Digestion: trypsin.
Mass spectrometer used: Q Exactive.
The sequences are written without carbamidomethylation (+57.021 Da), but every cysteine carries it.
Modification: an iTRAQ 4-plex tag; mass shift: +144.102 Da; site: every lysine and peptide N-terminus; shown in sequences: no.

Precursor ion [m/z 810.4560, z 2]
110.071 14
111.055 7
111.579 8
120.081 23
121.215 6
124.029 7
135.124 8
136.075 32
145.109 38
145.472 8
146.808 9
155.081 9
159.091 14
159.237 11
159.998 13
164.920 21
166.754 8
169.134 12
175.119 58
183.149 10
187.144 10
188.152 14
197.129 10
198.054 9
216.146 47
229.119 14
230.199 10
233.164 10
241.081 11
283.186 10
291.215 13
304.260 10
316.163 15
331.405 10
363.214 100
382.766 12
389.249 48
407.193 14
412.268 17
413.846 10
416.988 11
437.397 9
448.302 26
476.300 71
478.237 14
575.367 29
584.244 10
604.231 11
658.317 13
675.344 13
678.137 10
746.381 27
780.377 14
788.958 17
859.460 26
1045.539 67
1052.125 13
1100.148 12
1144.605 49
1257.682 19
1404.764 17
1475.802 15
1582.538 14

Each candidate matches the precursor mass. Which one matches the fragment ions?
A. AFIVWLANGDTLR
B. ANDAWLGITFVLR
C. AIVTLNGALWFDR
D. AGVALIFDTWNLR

Answer: A
The matched b and y ions number 13 for A, 3 for B, 3 for C and 3 for D.

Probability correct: 99%
Peak annotations: 120.081 is immonium F | 145.109 is intact tag | 159.091 is immonium W | 175.119 is y(1) | 188.152 is a(1) | 216.146 is b(1) | 363.214 is b(2) | 389.249 is y(3) | 448.302 is a(3) | 476.300 is b(3) | 575.367 is b(4) | 658.317 is y(6)-NH3 | 675.344 is y(6) | 746.381 is y(7) | 859.460 is y(8) | 1045.539 is y(9) | 1144.605 is y(10) | 1257.682 is y(11) | 1404.764 is y(12)